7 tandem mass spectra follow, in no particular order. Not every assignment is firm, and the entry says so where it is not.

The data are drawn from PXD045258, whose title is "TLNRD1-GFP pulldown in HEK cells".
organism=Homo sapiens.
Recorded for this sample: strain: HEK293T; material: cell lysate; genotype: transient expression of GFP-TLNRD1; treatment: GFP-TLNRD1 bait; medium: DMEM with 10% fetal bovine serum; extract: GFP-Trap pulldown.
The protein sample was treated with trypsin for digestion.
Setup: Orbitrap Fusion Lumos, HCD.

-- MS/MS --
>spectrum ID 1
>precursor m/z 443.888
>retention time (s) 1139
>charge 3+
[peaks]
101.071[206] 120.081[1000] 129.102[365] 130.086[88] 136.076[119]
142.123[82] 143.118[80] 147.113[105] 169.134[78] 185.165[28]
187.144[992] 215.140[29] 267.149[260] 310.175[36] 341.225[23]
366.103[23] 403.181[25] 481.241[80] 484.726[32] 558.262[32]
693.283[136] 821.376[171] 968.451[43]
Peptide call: TIFFKDD[Dehydrated]GNYK (confidence 45%); alternatively TIFFKD[Dehydrated]DGNYK (confidence 45%)
The peaks do not settle the modification site.
Protein match: Green fluorescent protein (GFP, P42212)
Peak assignments under the best match: [(120.081, "immonium F"), (187.144, "a2"), (129.102, "y1-H2O"), (821.376, "y7"), (693.283, "y6"), (136.076, "immonium Y"), (147.113, "y1"), (130.086, "y1-NH3"), (481.241, "y4"), (968.451, "y8"), (310.175, "y2"), (484.726, "y8 2+"), (558.262, "y9 2+"), (215.140, "b2")]

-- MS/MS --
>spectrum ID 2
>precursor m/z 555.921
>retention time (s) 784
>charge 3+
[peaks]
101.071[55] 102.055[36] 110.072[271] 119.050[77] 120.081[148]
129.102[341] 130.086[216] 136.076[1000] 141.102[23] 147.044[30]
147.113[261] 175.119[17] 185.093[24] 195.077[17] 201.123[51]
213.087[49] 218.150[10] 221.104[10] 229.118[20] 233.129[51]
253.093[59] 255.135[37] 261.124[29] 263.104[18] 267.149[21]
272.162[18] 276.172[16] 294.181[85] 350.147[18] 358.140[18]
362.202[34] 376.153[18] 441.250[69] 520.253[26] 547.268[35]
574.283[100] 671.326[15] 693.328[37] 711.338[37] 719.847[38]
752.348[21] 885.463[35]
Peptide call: YPDHM[Oxidation]K[Carbamidomethyl]QHDFFK (confidence 40%); alternatively YPDH[Carbamidomethyl]M[Oxidation]KQHDFFK (confidence 30%); alternatively another sequence or form (confidence 30%)
The peaks do not settle the modification site.
Peak assignments under the best match: [(136.076, "immonium Y"), (129.102, "y1-H2O"), (110.072, "immonium H"), (147.113, "y1"), (130.086, "y1-NH3"), (120.081, "immonium F"), (294.181, "y2"), (441.250, "y3"), (253.093, "DH internal"), (101.071, "immonium Q"), (233.129, "a2"), (213.087, "PD internal"), (261.124, "b2"), (185.093, "PD-CO internal"), (376.153, "b3"), (350.147, "PDH internal"), (358.140, "b3-H2O"), (263.104, "DF internal"), (276.172, "y2-H2O")]

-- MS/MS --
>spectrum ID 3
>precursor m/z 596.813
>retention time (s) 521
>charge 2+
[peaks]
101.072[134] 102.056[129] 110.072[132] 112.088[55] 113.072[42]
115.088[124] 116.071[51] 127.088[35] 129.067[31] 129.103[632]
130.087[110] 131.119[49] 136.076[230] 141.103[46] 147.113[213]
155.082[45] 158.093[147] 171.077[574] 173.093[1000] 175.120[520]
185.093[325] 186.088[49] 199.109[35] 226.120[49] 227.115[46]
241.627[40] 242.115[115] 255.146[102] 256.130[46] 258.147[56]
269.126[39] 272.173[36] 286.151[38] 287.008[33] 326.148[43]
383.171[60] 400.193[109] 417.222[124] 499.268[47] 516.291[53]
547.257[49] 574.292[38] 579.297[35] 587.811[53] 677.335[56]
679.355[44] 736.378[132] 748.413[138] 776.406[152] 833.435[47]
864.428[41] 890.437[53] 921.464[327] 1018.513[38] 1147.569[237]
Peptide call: SR[Dimethyl]GQGYVGGQR (confidence 85%); alternatively another sequence or form (confidence 15%)
Modified residues: dimethylation on R2 | Protein match: Heterogeneous nuclear ribonucleoprotein U-like protein 2 (HNRNPUL2, Q1KMD3)
Peak assignments: [(175.120, "y1"), (921.464, "y9"), (136.076, "immonium Y"), (776.406, "b7"), (158.093, "y1-NH3"), (748.413, "a7"), (101.072, "immonium Q"), (736.378, "y7"), (417.222, "y4"), (400.193, "y4-NH3"), (255.146, "b2-NH3"), (677.335, "b6"), (112.088, "immonium R-NH3"), (587.811, "precursor-H2O 2+"), (516.291, "y5"), (833.435, "b8"), (499.268, "y5-NH3"), (679.355, "y6"), (864.428, "y8"), (286.151, "y2-NH3"), (1018.513, "b10"), (272.173, "b2")]

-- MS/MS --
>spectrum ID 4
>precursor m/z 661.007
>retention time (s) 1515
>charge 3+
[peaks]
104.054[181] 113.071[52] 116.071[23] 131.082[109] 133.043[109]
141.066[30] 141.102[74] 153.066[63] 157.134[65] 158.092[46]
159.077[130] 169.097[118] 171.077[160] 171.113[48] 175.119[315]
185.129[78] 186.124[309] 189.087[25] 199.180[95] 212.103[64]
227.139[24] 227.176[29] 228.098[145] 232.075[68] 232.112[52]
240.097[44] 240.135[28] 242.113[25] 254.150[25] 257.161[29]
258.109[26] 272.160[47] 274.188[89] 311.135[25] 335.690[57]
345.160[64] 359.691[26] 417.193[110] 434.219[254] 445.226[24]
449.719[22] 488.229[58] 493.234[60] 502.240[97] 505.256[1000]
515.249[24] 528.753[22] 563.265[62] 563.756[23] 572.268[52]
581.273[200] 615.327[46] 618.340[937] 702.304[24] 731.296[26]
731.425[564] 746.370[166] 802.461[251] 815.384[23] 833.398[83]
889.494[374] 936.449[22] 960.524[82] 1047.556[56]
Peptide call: LGVK[Carbamidomethyl]C[Carbamidomethyl]MSTSASALLAC[Carbamidomethyl]VR (confidence 70%); alternatively another sequence or form (confidence 30%)
Peak assignments: [(505.256, "y4"), (618.340, "y5"), (731.425, "y6"), (889.494, "y8"), (175.119, "y1"), (434.219, "y3"), (802.461, "y7"), (581.273, "b11-H2O 2+"), (104.054, "immonium M"), (746.370, "b6"), (171.077, "ST-H2O internal"), (159.077, "SA internal"), (417.193, "y3-NH3"), (133.043, "immonium C(cam)"), (131.082, "SA-CO internal"), (502.240, "b9-H2O 2+"), (199.180, "LL-CO internal"), (274.188, "y2"), (833.398, "b7"), (960.524, "y9"), (185.129, "AL internal"), (232.075, "AC[Carbamidomethyl] internal"), (157.134, "AL-CO internal"), (345.160, "LAC[Carbamidomethyl] internal"), (488.229, "y4-NH3"), (1047.556, "y10"), (171.113, "b2"), (272.160, "SAL internal"), (615.327, "b5"), (158.092, "y1-NH3"), (141.066, "SA-H2O internal"), (257.161, "y2-NH3"), (227.176, "LL internal"), (189.087, "ST internal"), (254.150, "SAL-H2O internal"), (445.226, "VK[Carbamidomethyl]C[Carbamidomethyl] internal"), (815.384, "b7-H2O")]

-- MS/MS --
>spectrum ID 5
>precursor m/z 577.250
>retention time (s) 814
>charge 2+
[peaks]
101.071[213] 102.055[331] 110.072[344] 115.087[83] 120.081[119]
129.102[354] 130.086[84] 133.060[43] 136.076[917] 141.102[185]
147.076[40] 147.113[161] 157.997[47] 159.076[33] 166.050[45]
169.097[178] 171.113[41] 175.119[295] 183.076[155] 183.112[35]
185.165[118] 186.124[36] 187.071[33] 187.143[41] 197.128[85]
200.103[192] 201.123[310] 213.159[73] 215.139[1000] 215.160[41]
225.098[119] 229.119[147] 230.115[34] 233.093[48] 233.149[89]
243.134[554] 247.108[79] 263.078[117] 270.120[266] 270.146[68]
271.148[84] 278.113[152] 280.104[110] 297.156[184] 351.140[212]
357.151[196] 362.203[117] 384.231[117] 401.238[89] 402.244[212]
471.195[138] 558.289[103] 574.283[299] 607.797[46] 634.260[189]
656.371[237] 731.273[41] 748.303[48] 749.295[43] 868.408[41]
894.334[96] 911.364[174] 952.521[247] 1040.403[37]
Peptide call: LEYNYNSHN (confidence 99%)
Modified residues: none | Protein match: Green fluorescent protein (GFP, P42212)
Peak assignments: [(215.139, "a2"), (136.076, "immonium Y"), (243.134, "b2"), (110.072, "immonium H"), (102.055, "immonium E"), (270.120, "y2"), (357.151, "y3"), (634.260, "y5"), (911.364, "y7"), (471.195, "y4"), (894.334, "y7-NH3"), (748.303, "y6"), (133.060, "y1"), (731.273, "y6-NH3"), (1040.403, "y8")]

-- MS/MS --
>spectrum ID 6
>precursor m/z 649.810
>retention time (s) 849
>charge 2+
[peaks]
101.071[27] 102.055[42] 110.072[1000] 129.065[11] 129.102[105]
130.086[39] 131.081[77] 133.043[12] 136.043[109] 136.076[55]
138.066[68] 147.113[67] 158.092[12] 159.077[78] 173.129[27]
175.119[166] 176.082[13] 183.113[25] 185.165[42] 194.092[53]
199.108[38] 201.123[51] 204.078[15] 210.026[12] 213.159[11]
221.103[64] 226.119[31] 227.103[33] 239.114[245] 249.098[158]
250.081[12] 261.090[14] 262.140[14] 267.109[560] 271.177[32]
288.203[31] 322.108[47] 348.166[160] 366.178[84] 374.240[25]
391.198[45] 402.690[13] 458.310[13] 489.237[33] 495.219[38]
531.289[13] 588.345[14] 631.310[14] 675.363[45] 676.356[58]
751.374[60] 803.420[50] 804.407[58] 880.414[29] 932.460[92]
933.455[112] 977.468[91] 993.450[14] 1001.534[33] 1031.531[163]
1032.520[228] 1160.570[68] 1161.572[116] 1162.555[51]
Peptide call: HEVEQ[Deamidated]GC[Carbamidomethyl]AVLR (confidence 98%)
Modified residues: deamidation on Q5 and carbamidomethylation on C7 | Protein match: Talin rod domain-containing protein 1 (TLNRD1, Q9H1K6)
Peak assignments: [(110.072, "immonium H"), (267.109, "b2"), (239.114, "a2"), (1032.520, "y9"), (175.119, "y1"), (348.166, "b3-H2O"), (249.098, "b2-H2O"), (1161.572, "y10"), (933.455, "y8"), (366.178, "b3"), (804.407, "y7"), (675.363, "y6"), (185.165, "VL-CO internal"), (102.055, "immonium E"), (495.219, "b4"), (271.177, "y2-NH3"), (288.203, "y2"), (458.310, "y4"), (158.092, "y1-NH3"), (133.043, "immonium C(cam)"), (213.159, "VL internal")]

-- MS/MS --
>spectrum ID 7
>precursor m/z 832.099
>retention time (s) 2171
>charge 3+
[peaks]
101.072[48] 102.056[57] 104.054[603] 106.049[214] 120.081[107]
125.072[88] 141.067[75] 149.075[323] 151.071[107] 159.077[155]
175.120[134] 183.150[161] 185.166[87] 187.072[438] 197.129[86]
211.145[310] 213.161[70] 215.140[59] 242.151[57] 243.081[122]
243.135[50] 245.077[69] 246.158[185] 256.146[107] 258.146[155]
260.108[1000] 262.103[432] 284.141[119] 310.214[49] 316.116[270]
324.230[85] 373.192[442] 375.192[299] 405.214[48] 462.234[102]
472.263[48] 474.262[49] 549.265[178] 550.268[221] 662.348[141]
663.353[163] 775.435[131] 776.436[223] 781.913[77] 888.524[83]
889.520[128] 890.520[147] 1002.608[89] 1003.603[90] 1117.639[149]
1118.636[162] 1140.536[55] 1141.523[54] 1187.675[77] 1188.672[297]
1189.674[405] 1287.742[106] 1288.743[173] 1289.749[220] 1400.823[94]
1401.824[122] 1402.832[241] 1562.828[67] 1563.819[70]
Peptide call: unassigned